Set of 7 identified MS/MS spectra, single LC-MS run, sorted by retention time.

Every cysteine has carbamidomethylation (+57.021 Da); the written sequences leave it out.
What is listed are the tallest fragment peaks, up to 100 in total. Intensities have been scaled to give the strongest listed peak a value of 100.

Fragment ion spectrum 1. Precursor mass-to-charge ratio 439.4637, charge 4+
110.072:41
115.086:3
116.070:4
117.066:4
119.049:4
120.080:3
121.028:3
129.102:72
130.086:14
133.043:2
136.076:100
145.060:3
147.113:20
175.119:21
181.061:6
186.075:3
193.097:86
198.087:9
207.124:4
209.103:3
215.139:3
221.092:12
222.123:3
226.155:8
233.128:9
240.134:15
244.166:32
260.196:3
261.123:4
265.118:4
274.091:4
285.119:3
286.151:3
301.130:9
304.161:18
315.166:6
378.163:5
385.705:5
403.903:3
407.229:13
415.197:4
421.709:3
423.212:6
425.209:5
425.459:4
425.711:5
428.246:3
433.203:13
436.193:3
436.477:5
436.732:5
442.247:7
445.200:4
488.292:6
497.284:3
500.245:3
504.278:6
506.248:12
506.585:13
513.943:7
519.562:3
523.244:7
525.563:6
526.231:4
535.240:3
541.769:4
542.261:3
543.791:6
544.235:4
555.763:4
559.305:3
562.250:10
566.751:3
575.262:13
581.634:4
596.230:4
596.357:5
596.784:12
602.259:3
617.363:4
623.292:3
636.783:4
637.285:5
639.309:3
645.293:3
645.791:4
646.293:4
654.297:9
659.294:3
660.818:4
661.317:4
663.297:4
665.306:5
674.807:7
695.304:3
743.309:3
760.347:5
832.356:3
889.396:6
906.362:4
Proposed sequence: GYEKKPYCNAHYPK, probability 99%
Precursor mass error: +0.6 ppm
Matched intensity: 55%
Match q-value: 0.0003
What each peak is: {"y1": 147.113, "y2": 244.166, "y3": 407.229, "y7": 889.396, "y7^2": 445.200, "y9^2": 575.262, "y10^2": 639.309, "b2": 221.092, "b11^2": 674.807, "y1-H2O": 129.102, "y1-NH3": 130.086, "y2-H2O": 226.155, "y9-NH3^2": 566.751, "b7-NH3^2": 425.209, "b9-NH3^2": 562.250, "a2": 193.097, "internal AH": 209.103, "internal PY-CO": 233.128, "internal PY": 261.123, "internal HY": 301.130, "Imm-H": 110.072, "Imm-C(cam)": 133.043, "Imm-Y": 136.076, "b7-NH3^2+i": 425.711}

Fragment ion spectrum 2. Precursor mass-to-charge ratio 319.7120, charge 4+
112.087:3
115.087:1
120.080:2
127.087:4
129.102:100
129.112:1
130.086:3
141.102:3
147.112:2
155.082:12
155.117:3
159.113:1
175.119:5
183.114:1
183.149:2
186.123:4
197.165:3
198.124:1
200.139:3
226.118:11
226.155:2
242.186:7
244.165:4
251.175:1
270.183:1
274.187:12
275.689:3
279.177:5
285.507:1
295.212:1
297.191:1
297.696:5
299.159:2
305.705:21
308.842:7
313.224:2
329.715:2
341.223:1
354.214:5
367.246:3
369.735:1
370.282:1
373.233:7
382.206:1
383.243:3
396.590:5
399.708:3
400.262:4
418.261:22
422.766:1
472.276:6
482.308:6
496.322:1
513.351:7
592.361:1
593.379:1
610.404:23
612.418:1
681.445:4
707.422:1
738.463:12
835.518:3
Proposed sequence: AKLKPGAPLRPK, probability 99%
Precursor mass error: +0.2 ppm
Matched intensity: 70%
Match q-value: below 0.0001
Species: Homo sapiens
What each peak is: {"y1": 147.112, "y2": 244.165, "y3": 400.262, "y4": 513.351, "y5": 610.404, "y5^2": 305.705, "y6": 681.445, "y6^2": 341.223, "y7": 738.463, "y7^2": 369.735, "y8": 835.518, "y8^2": 418.261, "y8^3": 279.177, "y9^2": 482.308, "b2": 200.139, "b3": 313.224, "y1-H2O": 129.102, "y1-NH3": 130.086, "y2-H2O": 226.155, "y3-NH3": 383.243, "y4-NH3": 496.322, "y5-NH3": 593.379, "y5-NH3^2": 297.191, "b2-NH3": 183.114, "b3-H2O": 295.212, "internal PGA": 226.118, "internal KPGA": 354.214, "internal PLR": 367.246, "internal KLK": 370.282, "Imm-R-NH3": 112.087}

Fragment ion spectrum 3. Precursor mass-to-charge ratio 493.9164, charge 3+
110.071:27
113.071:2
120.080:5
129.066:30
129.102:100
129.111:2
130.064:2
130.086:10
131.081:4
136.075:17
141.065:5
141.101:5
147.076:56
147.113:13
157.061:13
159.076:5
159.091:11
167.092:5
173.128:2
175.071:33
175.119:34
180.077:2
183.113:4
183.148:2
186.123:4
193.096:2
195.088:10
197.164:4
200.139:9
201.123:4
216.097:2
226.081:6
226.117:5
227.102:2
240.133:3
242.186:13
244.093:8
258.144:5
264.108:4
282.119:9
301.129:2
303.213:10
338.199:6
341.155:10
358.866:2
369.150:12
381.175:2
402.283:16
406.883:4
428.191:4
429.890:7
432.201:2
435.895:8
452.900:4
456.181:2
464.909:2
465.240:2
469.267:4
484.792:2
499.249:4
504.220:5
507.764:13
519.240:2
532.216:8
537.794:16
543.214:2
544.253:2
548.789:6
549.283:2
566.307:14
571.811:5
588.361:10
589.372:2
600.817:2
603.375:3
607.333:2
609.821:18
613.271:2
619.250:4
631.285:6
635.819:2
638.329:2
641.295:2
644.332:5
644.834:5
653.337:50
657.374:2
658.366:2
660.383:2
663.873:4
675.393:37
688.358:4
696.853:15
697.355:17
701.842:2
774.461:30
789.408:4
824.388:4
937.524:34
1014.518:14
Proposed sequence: SSSSGHYVSWVKR, probability 99%
Precursor mass error: +0.5 ppm
Matched intensity: 58%
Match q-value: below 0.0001
Species: Homo sapiens
What each peak is: {"y1": 175.119, "y2": 303.213, "y3": 402.283, "y4": 588.361, "y5": 675.393, "y5^2": 338.199, "y6": 774.461, "y7": 937.524, "y7^2": 469.267, "y8^2": 537.794, "y9^2": 566.307, "y10^2": 609.821, "y10^3": 406.883, "y11^2": 653.337, "y11^3": 435.895, "y12^2": 696.853, "b2": 175.071, "b6": 543.214, "y5-NH3": 658.366, "y10-H2O^2": 600.817, "y11-H2O^2": 644.332, "b2-H2O": 157.061, "b3-H2O": 244.093, "a2": 147.076, "internal GH-CO": 167.092, "internal GH": 195.088, "internal SGH-H2O": 264.108, "internal SGH": 282.119, "internal HY": 301.129, "internal SSGH": 369.150, "Imm-H": 110.071, "Imm-Y": 136.075, "Imm-W": 159.091, "y11-H2O^2+i": 644.834, "y12^2+i": 697.355}

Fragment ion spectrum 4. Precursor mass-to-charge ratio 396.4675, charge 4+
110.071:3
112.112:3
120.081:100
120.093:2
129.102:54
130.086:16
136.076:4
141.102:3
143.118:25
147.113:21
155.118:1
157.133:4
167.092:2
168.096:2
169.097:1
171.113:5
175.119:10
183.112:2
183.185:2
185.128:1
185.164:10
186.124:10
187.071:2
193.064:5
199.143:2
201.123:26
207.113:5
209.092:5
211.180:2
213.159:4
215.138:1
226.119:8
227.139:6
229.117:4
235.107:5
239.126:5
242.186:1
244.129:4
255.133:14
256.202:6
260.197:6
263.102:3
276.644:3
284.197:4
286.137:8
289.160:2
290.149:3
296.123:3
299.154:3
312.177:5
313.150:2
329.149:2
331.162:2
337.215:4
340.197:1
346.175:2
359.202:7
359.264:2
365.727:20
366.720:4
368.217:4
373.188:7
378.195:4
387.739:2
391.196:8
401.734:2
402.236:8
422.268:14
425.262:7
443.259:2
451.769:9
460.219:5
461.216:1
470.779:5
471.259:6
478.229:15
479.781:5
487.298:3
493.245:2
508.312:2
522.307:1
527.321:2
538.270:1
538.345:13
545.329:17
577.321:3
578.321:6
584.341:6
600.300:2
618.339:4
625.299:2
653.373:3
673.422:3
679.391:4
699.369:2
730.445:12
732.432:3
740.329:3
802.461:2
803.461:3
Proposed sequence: DKFSFDLGKGEVIK, probability 99%
Precursor mass error: +0.4 ppm
Matched intensity: 65%
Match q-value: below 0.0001
Species: Homo sapiens
What each peak is: {"y1": 147.113, "y2": 260.197, "y3": 359.264, "y5": 545.329, "y6": 673.422, "y6^2": 337.215, "y7": 730.445, "y7^2": 365.727, "y8^2": 422.268, "y9^2": 479.781, "b2": 244.129, "b3": 391.196, "b4": 478.229, "b5": 625.299, "b5^2": 313.150, "b6": 740.329, "y1-H2O": 129.102, "y1-NH3": 130.086, "y2-H2O": 242.186, "y5-H2O": 527.321, "y9-H2O^2": 470.779, "b2-H2O": 226.119, "b3-H2O": 373.188, "b4-H2O": 460.219, "internal LG-CO": 143.118, "internal LG": 171.113, "internal VI-CO": 185.164, "internal GK": 186.124, "internal GE": 187.071, "internal DL-CO": 201.123, "internal FS-CO": 207.113, "internal VI": 213.159, "internal DL": 229.117, "internal FS": 235.107, "internal FD": 263.102, "internal DLG": 286.137, "Imm-F": 120.081}

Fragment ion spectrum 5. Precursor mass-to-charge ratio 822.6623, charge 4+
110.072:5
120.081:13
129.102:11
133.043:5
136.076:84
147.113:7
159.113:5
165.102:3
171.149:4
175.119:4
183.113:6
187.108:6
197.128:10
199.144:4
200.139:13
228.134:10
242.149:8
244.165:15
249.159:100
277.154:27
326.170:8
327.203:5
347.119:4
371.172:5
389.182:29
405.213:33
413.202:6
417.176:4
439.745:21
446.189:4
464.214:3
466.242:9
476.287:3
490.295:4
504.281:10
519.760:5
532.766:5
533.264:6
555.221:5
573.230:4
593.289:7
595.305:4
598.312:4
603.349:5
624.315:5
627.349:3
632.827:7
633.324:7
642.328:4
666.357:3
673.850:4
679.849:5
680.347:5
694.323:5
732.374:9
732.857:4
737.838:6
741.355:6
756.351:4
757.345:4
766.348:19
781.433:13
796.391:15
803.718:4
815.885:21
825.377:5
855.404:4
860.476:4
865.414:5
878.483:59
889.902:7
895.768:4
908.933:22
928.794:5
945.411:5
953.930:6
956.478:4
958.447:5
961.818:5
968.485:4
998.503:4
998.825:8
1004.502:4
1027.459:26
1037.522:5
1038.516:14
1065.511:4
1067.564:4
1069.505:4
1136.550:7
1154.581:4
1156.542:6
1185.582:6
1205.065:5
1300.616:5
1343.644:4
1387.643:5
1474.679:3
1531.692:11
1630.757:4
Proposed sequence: YIQVVYLHNNNISVVGSSDFCPPGHNTKK, probability 99%
Precursor mass error: +0.2 ppm
Matched intensity: 69%
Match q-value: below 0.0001
Species: Homo sapiens
What each peak is: {"y1": 147.113, "y4": 490.295, "y5": 627.349, "y7": 781.433, "y8": 878.483, "y8^2": 439.745, "y9": 1038.516, "y9^2": 519.760, "y10": 1185.582, "y10^2": 593.289, "y11": 1300.616, "y12": 1387.643, "y12^2": 694.323, "y13": 1474.679, "y13^2": 737.838, "y14": 1531.692, "y14^2": 766.348, "y15": 1630.757, "y15^2": 815.885, "y16^2": 865.414, "y17^2": 908.933, "y21^2": 1136.550, "y22^2": 1205.065, "y22^3": 803.718, "y24^3": 895.768, "y25^3": 928.794, "y26^3": 961.818, "y27^3": 1004.502, "b2": 277.154, "b3": 405.213, "b4": 504.281, "b5": 603.349, "b11^2": 679.849, "y1-H2O": 129.102, "y6-H2O": 666.357, "y8-H2O": 860.476, "y14-H2O^2": 757.345, "y18-H2O^2": 956.478, "a2": 249.159, "a4": 476.287, "internal SV-CO": 159.113, "internal VV-CO": 171.149, "internal SV": 187.108, "internal VV": 199.144, "internal QV-CO": 200.139, "internal QV": 228.134, "internal IQ": 242.149, "internal QVV": 327.203, "internal GSSD": 347.119, "Imm-H": 110.072, "Imm-F": 120.081, "Imm-C(cam)": 133.043, "Imm-Y": 136.076, "b11^2+i": 680.347}

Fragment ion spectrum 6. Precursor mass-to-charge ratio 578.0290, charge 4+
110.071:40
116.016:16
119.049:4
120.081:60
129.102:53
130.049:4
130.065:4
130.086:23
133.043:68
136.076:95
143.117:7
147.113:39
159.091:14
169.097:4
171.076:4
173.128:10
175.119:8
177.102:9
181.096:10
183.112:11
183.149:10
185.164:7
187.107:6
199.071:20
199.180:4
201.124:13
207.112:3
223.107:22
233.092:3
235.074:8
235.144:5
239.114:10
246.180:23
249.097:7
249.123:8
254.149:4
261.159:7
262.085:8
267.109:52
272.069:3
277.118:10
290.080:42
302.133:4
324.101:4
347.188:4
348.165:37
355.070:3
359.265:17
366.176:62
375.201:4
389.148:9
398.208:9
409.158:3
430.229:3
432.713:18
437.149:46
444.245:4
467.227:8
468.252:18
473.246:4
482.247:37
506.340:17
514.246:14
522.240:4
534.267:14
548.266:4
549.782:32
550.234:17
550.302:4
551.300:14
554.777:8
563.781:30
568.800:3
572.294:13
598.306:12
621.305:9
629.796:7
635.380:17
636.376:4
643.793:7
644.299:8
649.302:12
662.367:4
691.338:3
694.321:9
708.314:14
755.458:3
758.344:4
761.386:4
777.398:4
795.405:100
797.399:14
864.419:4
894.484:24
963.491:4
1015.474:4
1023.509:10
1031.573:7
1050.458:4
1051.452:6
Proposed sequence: HEVPAKSDVYCEVCEFLVK, probability 99%
Precursor mass error: +0.0 ppm
Matched intensity: 71%
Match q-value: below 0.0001
Species: Homo sapiens
What each peak is: {"y1": 147.113, "y2": 246.180, "y3": 359.265, "y4": 506.340, "y5": 635.380, "y6": 795.405, "y6^2": 398.208, "y7": 894.484, "y8": 1023.509, "b2": 267.109, "b3": 366.176, "b5": 534.267, "b6": 662.367, "b7^2": 375.201, "b8": 864.419, "b8^2": 432.713, "b9": 963.491, "b9^2": 482.247, "b10^2": 563.781, "b11^2": 643.793, "b12^2": 708.314, "y1-H2O": 129.102, "y1-NH3": 130.086, "y6-H2O": 777.398, "b2-H2O": 249.097, "b3-H2O": 348.165, "b9-H2O^2": 473.246, "b10-H2O^2": 554.777, "a2": 239.114, "internal PA": 169.097, "internal EF-CO": 249.123, "internal FL": 261.159, "internal CE-CO": 262.085, "internal CE-H2O": 272.069, "internal EF": 277.118, "internal CE": 290.080, "internal SDV": 302.133, "internal YC": 324.101, "internal CEV": 389.148, "internal KSDV": 430.229, "internal CEF": 437.149, "internal CEFL": 550.234, "Imm-H": 110.071, "Imm-F": 120.081, "Imm-C(cam)": 133.043, "Imm-Y": 136.076, "b11^2+i": 644.299}

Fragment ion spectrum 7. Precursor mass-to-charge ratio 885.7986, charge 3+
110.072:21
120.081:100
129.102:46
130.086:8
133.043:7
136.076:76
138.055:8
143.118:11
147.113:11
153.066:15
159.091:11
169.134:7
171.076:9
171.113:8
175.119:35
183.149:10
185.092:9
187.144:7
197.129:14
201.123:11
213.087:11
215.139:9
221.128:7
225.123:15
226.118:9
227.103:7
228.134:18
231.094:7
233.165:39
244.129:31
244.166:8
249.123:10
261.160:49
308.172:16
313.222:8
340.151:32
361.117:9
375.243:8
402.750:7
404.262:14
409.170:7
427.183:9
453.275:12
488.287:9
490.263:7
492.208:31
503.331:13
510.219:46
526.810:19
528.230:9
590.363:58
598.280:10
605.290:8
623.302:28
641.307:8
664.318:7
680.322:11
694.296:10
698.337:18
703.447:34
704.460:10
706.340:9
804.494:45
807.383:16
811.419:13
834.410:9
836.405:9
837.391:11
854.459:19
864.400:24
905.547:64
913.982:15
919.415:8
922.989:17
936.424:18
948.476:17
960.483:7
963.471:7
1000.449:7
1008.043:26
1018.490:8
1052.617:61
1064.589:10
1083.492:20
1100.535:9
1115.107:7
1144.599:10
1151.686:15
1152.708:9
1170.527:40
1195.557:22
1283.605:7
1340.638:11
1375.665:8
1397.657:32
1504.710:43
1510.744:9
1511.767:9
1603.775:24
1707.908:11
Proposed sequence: (-17.03)-QLDSTIGIHPVCAEVFTTLSVTKR, probability 99%
Precursor mass error: +0.1 ppm
Matched intensity: 55%
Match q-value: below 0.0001
Species: Homo sapiens
What each peak is: {"y1": 175.119, "y3": 404.262, "y4": 503.331, "y5": 590.363, "y6": 703.447, "y7": 804.494, "y7^2": 402.750, "y8": 905.547, "y8^2": 453.275, "y9": 1052.617, "y9^2": 526.810, "y10": 1151.686, "y15": 1707.908, "y15^2": 854.459, "y16^2": 922.989, "y18^2": 1008.043, "y19^2": 1064.589, "y20^2": 1115.107, "b2": 225.123, "b3": 340.151, "b4": 427.183, "b5": 528.230, "b7": 698.337, "b8": 811.419, "b9": 948.476, "b11": 1144.599, "b13": 1375.665, "b14": 1504.710, "b15": 1603.775, "y16-H2O^2": 913.982, "b4-H2O": 409.170, "b5-H2O": 510.219, "b6-H2O": 623.302, "b7-H2O": 680.322, "a2": 197.129, "internal IG-CO": 143.118, "internal IG": 171.113, "internal TI-CO": 187.144, "internal LS": 201.123, "internal TI": 215.139, "internal FT-CO": 221.128, "internal FT": 249.123, "internal GIH": 308.172, "internal CAE": 361.117, "Imm-H": 110.072, "Imm-F": 120.081, "Imm-C(cam)": 133.043}

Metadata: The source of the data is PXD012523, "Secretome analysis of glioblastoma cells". The specimen is from Homo sapiens. The study asks which proteins glioblastoma cells secrete under hypoxia in a PERK-dependent way. Conditioned serum-free media from LN308 cells were collected after 72 h under hypoxia or normoxia, with or without the PERK inhibitor GSK2606414, and analysed by label-free shotgun proteomics. Cleaved with trypsin. Mass spectrometer Q Exactive, fragmentation HCD.